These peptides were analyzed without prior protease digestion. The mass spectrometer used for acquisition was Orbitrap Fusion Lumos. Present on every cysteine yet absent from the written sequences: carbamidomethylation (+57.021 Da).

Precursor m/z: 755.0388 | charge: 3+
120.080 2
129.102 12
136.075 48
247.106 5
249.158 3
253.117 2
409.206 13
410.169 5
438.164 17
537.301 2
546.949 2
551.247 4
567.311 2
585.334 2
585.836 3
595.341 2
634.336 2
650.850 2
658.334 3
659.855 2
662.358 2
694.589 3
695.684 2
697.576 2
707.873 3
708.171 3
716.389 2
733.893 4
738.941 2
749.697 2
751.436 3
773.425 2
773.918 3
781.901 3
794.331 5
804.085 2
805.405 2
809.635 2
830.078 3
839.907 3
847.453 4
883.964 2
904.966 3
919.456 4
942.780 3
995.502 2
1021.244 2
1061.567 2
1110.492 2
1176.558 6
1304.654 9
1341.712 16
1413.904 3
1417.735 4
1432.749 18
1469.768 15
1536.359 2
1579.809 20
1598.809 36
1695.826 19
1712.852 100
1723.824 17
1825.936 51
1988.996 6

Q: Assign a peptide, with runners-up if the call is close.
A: [Gln->pyro-Glu]-QYYLNEQGDRVYTLKKFD
ID confidence: near certain
Not ruled out: none close

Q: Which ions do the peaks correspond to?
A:
- 120.080: Imm-F
- 136.075: Imm-Y
- 247.106: a2
- 409.206: y3
- 410.169: a3
- 438.164: b3
- 537.301: y4
- 551.247: b4
- 585.334: y9^2+
- 634.336: y10-NH3^2+
- 662.358: y11-H2O^2+
- 751.436: y6
- 794.331: b6
- 904.966: y15-NH3^2+
- 1341.712: y11
- 1469.768: y12
- 1598.809: y13
- 1695.826: y14-NH3
- 1712.852: y14
- 1825.936: y15
- 1988.996: y16

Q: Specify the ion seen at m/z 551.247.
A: m/z 551.247 represents b4, namely the first 4 residues (QYYL), charge 1+.

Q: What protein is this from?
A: H/ACA ribonucleoprotein complex subunit 3 (NOP10, Q9NPE3, Homo sapiens), residues 4 to 21.